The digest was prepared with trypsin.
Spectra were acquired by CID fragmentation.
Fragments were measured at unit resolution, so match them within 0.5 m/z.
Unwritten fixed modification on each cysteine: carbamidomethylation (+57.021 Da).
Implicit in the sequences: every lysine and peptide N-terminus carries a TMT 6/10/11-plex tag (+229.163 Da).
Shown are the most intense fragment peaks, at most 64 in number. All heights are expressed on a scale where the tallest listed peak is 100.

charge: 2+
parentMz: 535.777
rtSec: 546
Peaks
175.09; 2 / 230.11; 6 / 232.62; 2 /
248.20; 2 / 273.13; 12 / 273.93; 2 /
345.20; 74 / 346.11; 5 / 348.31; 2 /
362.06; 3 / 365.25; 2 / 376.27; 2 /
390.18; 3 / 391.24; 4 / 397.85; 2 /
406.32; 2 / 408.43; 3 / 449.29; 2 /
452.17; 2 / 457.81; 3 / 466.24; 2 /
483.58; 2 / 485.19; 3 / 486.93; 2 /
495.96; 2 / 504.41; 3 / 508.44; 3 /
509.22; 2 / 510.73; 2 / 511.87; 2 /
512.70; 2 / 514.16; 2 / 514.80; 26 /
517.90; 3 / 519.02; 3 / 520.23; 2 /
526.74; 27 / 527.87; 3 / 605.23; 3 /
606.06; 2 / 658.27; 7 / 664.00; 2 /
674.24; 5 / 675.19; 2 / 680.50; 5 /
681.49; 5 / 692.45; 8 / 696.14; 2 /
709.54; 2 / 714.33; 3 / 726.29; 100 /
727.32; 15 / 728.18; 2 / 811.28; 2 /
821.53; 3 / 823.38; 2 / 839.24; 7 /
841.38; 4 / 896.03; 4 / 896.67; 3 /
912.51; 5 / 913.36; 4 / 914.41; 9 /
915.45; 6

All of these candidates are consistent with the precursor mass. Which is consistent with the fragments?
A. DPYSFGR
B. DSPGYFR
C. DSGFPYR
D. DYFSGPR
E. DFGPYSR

A, that is, DPYSFGR. b and y ions matched: 9 for A, 5 for B, 4 for C, 5 for D and 4 for E.

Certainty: probable
Ion assignments: y1 at 175.09, b1 at 345.20, y3-NH3 at 362.06, parent-H2O^2 at 526.74, b3 at 605.23, b4-H2O at 674.24, b4-H2O isotope at 675.19, b4 at 692.45, y6 at 726.29, y6 isotope at 727.32, b5 at 839.24